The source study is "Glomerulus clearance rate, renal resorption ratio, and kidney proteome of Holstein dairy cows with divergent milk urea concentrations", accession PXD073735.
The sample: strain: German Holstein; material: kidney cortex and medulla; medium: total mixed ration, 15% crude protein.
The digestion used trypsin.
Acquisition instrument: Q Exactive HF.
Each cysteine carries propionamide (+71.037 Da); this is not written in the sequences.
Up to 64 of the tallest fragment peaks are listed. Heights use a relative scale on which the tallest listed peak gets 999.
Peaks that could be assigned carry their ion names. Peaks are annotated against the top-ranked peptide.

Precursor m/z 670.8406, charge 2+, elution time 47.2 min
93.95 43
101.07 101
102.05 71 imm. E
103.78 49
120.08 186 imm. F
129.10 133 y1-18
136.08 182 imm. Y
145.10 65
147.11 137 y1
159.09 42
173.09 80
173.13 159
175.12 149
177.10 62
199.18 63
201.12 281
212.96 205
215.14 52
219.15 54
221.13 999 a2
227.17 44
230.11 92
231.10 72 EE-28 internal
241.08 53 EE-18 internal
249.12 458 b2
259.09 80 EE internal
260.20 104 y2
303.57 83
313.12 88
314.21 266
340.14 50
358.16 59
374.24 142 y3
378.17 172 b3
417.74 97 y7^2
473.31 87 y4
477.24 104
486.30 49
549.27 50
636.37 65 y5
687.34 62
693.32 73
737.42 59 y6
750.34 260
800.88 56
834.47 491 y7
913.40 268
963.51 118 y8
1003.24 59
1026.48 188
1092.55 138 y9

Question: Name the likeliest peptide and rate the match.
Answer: TFEEPTYVNLK
Match probability: 99%
Other contenders: none close

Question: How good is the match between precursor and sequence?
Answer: The error is +0.5 ppm, given a calculated m/z of 670.8403.